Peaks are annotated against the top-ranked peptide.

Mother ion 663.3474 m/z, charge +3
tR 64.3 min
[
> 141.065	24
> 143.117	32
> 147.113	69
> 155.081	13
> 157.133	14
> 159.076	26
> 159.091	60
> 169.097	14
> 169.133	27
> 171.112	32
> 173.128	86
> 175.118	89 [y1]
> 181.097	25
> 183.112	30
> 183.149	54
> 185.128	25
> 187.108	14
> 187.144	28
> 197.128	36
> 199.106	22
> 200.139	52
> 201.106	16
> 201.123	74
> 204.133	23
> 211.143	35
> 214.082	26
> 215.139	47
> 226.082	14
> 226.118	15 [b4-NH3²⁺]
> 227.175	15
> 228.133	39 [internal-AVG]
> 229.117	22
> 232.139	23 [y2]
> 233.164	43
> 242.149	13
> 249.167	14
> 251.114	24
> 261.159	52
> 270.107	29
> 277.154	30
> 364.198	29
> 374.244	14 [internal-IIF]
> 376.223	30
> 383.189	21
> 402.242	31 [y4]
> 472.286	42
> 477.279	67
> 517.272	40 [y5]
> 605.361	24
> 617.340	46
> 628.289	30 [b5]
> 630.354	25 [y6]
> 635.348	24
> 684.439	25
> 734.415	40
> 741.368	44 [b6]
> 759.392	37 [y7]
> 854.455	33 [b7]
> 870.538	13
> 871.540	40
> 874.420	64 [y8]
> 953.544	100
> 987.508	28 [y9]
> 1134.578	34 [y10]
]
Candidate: [Carbamidomethyl]-KNAPC[Carbamidomethyl]IIFIDEIDAVGR
Posterior probability: 60%
Measured neutral mass: 1987.020 Da

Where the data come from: Sample origin: Phaeodactylum tricornutum. The sample: material: cells. Proteins were cut into peptides with trypsin. Tandem mass spectra were obtained on Q Exactive Plus.